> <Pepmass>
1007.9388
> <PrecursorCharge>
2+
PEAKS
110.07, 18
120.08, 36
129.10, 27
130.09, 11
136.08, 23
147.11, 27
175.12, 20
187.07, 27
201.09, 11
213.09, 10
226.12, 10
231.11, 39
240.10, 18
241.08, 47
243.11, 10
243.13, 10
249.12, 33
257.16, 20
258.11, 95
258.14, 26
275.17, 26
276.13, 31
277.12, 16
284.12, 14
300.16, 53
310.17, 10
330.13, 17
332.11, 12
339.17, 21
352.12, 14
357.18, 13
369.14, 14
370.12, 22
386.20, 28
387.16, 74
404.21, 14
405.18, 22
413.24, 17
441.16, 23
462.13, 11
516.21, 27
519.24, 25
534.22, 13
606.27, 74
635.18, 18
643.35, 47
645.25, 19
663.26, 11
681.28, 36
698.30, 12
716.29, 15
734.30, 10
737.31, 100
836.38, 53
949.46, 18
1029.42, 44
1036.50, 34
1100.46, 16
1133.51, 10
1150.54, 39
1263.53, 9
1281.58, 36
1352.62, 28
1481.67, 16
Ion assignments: 120.08: imm. F, 129.10: y1-H2O, 130.09: y1-NH3, 147.11: y1, 201.09: internal EA, 231.11: internal VM, 240.10: internal QE-H2O, 249.12: a2, 257.16: y2-H2O, 258.11: internal QE, 258.14: y2-NH3, 275.17: y2, 276.13: internal FQ, 277.12: b2, 330.13: internal EEA, 386.20: y3-H2O, 387.16: b3-H2O, 404.21: y3, 405.18: b3, 516.21: b4-H2O, 519.24: y4, 534.22: b4, 606.27: y5, 645.25: b5-H2O, 663.26: b5, 716.29: b6-H2O, 734.30: b6, 737.31: y6, 836.38: y7, 949.46: y8, 1036.50: y9, 1133.51: y10-NH3, 1150.54: y10, 1281.58: y11, 1352.62: y12, 1481.67: y13
Possible sequences:
1) EFQEEAMNSLVMSDEQK, probability 99%
Modifications: none | Molecular formula: C83H131N21O33S2 | Calculated mass: 2013.8660 Da | Mass error: -1.4 ppm | Cleavages seen: 15 of 16 | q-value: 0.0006 | Measured neutral mass: 2013.863 Da | Residues the ladder does not order: E1-F2

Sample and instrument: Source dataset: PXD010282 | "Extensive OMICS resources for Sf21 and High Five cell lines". The study's record names Spodoptera frugiperda and Trichoplusia ni. Sample details: strain: Sf21; material: cells; extract: tryptic peptides, high pH reversed-phase prefractionated; method: MaxQuant Andromeda peak list, HCD FTMS. The proteins had been digested by trypsin. Fragment peaks have been charge-reduced to 1+ wherever their charge could be determined.